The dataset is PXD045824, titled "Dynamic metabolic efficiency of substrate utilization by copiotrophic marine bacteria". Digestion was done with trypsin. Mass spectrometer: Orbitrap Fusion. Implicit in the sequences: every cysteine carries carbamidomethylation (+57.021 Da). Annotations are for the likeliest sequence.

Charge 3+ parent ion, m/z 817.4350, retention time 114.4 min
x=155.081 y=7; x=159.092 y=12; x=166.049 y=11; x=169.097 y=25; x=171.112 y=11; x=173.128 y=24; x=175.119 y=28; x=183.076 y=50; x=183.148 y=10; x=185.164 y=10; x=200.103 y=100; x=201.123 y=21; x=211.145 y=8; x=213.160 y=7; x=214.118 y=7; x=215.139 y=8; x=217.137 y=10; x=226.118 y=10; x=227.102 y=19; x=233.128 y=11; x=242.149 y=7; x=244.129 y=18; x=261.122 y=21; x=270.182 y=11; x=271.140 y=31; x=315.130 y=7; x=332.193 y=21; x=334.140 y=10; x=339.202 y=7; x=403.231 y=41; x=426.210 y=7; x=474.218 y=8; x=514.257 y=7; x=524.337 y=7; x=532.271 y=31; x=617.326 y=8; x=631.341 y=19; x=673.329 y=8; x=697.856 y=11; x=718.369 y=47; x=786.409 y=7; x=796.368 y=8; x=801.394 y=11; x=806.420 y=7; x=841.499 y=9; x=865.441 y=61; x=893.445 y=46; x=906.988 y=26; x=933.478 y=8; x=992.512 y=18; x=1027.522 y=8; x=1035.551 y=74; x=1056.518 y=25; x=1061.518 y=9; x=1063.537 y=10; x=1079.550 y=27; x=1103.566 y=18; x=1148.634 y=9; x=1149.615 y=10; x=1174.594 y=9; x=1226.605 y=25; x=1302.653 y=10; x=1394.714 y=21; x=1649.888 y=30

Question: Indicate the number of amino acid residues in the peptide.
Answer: The peptide has 23 residues.

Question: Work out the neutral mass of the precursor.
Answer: Subtract 1.00728 from the m/z and multiply the result by 3: 2449.283 Da.

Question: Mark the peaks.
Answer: 332.19 y3 +NAK | 403.23 y4 +A | 532.27 y5 +E | 631.34 y6 +V | 718.37 y7 +S | 865.44 y8 +F | 1035.55 y10 +GI | 1148.63 y11 +I | 1649.89 y15 | 200.10 b2 +AQ | 271.14 b3 +A | 1061.52 b10 | 1174.59 b11 +I | 1302.65 b12 +Q | 201.12 y2-NH3 | 514.26 y5-H2O | 183.08 b2-NH3 | 171.11 int IG | 233.13 int PY-CO | 242.15 int IQ | 244.13 int DK | 261.12 int PY | 315.13 int EAN

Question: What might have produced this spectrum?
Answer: AQASSLDKPYIQIGIFSVEANAK
Posterior probability: 99%

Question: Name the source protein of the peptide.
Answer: Lipoprotein, putative (SPO2738, Q5LPW1, Ruegeria pomeroyi), residues 212 to 234.

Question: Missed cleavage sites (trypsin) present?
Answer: It has none.